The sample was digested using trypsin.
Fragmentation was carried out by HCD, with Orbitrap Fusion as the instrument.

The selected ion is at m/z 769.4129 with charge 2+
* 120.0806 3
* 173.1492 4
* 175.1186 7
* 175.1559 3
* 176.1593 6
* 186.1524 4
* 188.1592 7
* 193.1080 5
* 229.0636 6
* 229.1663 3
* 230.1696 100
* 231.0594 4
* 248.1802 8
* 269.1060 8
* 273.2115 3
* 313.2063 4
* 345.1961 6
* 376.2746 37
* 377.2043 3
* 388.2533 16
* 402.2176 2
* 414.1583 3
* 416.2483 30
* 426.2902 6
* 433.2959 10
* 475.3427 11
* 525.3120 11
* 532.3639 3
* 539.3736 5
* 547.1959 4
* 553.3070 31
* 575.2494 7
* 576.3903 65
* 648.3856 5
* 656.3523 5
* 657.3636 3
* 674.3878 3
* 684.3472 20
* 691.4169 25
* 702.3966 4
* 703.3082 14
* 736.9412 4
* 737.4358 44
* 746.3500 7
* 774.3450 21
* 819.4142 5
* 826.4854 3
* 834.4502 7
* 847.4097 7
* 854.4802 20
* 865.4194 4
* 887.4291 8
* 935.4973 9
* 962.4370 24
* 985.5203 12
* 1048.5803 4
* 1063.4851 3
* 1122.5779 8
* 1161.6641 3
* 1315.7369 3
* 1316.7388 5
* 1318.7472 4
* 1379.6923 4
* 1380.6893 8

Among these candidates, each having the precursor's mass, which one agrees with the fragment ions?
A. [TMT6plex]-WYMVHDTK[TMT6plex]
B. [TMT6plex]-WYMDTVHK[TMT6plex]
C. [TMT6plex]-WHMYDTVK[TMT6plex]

[TMT6plex]-WHMYDTVK[TMT6plex], candidate C. Tally of matched b and y ions: 3 for A, 3 for B and 13 for C.

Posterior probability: 99%
Fragment matches: 376.2746 -> y1+, 475.3427 -> y2+, 576.3903 -> y3+, 691.4169 -> y4+, 854.4802 -> y5+, 985.5203 -> y6+, 1122.5779 -> y7+, 416.2483 -> b1+, 553.3070 -> b2+, 684.3472 -> b3+, 847.4097 -> b4+, 962.4370 -> b5+, 1063.4851 -> b6+, 674.3878 -> y4-NH3+, 388.2533 -> a1+, 525.3120 -> a2+, 656.3523 -> a3+, 819.4142 -> a4+, 269.1060 -> internal-HM, 547.1959 -> internal-HMYD, 230.1696 -> tag ion